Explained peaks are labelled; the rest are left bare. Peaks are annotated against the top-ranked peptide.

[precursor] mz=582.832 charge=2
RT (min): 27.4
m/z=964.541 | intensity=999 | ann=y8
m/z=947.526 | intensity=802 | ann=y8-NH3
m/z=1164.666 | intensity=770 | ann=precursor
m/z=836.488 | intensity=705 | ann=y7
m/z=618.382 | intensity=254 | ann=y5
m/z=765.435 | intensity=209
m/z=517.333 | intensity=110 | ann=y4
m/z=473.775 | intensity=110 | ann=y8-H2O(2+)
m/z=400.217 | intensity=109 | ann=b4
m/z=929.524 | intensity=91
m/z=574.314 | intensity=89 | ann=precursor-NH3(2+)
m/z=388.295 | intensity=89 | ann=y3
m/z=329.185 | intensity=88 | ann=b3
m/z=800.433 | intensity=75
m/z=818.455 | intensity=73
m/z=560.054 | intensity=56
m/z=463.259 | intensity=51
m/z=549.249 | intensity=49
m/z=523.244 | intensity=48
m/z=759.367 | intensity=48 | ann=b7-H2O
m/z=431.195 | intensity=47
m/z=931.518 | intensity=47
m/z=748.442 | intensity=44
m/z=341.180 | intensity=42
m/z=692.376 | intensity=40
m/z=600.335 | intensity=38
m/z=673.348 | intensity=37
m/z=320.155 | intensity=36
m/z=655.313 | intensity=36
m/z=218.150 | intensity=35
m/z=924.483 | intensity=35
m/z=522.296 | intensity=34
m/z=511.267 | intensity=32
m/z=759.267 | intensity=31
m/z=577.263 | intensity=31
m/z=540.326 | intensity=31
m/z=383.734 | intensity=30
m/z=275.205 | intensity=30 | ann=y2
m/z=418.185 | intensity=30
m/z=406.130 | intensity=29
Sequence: SLQAFTELKK, probability 99%
Modifications: none
Chemical formula: C53H89N13O16
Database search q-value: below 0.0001
Precursor neutral mass: 1163.649 Da

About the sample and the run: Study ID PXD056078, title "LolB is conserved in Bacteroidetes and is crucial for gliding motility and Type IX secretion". The sample comes from Flavobacterium johnsoniae. Proteins were subjected to digestion with trypsin. The instrument used was timsTOF Pro.